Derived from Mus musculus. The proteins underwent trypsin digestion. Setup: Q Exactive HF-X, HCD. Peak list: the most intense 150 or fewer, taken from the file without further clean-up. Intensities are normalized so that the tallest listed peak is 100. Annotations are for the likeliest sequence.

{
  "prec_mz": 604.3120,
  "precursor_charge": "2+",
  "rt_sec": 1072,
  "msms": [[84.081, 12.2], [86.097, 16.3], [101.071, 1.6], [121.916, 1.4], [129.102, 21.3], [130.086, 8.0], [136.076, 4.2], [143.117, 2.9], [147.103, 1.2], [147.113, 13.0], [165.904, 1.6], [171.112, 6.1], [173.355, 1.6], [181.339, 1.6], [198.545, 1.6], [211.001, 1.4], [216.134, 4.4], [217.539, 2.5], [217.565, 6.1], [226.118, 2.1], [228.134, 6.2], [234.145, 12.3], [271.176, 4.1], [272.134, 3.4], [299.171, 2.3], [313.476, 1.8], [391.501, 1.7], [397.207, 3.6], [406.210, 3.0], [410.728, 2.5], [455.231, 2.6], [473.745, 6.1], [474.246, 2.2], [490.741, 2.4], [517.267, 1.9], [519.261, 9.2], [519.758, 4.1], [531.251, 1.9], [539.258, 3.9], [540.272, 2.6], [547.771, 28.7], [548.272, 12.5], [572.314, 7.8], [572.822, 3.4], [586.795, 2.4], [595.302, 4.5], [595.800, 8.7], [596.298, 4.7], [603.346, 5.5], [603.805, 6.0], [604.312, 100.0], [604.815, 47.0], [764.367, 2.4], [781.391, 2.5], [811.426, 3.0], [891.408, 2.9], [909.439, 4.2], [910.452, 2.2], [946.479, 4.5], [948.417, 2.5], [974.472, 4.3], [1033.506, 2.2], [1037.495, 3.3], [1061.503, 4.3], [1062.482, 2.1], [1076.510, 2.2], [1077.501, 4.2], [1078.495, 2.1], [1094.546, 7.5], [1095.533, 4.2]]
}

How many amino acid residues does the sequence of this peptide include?
Number of residues: 11.

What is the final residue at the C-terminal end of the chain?
Lysine, symbol K.

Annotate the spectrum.
  147.113 y(1)
  234.145 y(2)
  397.207 y(3)
  781.391 y(6)
  909.439 y(7)
  455.231 y(7)²⁺
  490.741 y(8)²⁺
  1037.495 y(9)
  519.261 y(9)²⁺
  1094.546 y(10)
  547.771 y(10)²⁺
  171.112 b(2)
  228.134 b(3)
  299.171 b(4)
  811.426 b(8)
  406.210 b(8)²⁺
  974.472 b(9)
  1061.503 b(10)
  531.251 b(10)²⁺
  129.102 y(1)-H2O
  130.086 y(1)-NH3
  216.134 y(2)-H2O
  764.367 y(6)-NH3
  1076.510 y(10)-H2O
  1077.501 y(10)-NH3
  539.258 y(10)-NH3²⁺
  143.117 a(2)
  271.176 a(4)
  946.479 a(9)
  595.302 prec-H2O²⁺
  595.800 prec-NH3²⁺
  604.312 prec²⁺
  84.081 immonium K-NH3
  86.097 immonium L/I
  101.071 immonium Q
  136.076 immonium Y
  519.758 y(9)²⁺ isotope
  548.272 y(10)²⁺ isotope
  596.298 prec-NH3²⁺ isotope
  604.815 prec²⁺ isotope
  1078.495 y(10)-NH3 isotope

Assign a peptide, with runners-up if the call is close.
  IGGAQNRNYSK - 99%